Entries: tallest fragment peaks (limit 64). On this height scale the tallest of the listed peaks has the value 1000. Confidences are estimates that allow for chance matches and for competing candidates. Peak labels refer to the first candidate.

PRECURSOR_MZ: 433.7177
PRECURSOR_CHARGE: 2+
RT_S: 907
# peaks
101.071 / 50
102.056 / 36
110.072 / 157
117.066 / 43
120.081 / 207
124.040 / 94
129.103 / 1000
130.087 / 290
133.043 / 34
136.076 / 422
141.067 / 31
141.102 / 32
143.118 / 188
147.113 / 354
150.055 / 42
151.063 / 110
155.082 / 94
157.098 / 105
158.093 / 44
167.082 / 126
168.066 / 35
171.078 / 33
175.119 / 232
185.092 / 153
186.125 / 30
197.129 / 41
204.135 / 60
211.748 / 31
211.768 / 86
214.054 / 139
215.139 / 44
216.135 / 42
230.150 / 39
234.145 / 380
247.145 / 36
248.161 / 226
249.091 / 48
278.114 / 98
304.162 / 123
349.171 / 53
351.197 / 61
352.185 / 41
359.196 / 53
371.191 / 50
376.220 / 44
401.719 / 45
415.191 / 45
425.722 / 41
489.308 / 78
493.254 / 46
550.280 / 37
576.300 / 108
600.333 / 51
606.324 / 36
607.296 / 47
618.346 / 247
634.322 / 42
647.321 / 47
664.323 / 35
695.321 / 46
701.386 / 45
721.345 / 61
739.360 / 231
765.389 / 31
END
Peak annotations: 147.113 is y1 +K, 248.161 is y2 +T, 376.220 is y3 +Q, 489.308 is y4 +I, 618.346 is y5 +E, 765.389 is y6 +M[+15.9949], 249.091 is b2 +TM[+15.9949], 129.103 is y1-H2O, 130.087 is y1-NH3, 230.150 is y2-H2O, 359.196 is y3-NH3, 600.333 is y5-H2O, 701.386 is y6-CH4SO, 185.092 is b2-CH4SO, 401.719 is p-CH4SO++, 371.191 is int EIQ, 101.071 is immonium Q, 102.056 is immonium E
Top candidate: TM[+15.9949]EIQTK
Est. probability: 0.99
Next best: nothing close
Molecular formula: C35H63N9O14S
Theoretical neutral mass: 865.4215 Da
Error: -0.8 ppm
Share of listed intensity explained: 41%
Bond coverage: 6 of 6
Source protein: Peptidase, M1 family (CD630_36520, Q181Q6)
Protein positions: 378-384
Taxon: Clostridioides difficile
Order taken from the database: none

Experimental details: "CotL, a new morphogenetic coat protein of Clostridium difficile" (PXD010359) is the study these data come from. Material from Clostridioides difficile 630 was analysed. Experimental condition: strain: 630; material: spores; extract: total spore proteins, urea 8 M. Protease: trypsin. Mass spectrometer Q Exactive HF, fragmentation HCD.